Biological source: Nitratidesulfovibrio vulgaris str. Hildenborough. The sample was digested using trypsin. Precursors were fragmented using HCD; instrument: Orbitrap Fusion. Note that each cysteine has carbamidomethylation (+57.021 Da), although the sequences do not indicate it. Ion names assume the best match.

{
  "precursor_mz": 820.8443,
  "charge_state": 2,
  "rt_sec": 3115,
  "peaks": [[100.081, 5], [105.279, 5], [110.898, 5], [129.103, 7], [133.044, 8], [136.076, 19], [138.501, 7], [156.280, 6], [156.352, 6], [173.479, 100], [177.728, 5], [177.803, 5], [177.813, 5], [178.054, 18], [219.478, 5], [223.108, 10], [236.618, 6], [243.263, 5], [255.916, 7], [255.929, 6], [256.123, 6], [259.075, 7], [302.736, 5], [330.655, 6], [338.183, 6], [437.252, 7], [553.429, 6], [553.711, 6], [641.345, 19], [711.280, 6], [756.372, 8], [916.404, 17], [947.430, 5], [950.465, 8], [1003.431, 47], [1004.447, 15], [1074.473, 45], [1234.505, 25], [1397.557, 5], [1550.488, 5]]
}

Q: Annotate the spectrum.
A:
338.183	y2 +YR
437.252	y3 +V
641.345	y5 +GF
756.372	y6 +D
916.404	y7 +C
1003.431	y8 +S
1074.473	y9 +A
1234.505	y10 +C
1397.557	y11 +Y
129.103	a2
133.044	immonium C(cam)
136.076	immonium Y

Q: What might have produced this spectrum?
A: GVSYCASCDGFVYR (confidence 0.99)

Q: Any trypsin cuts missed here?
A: There are none.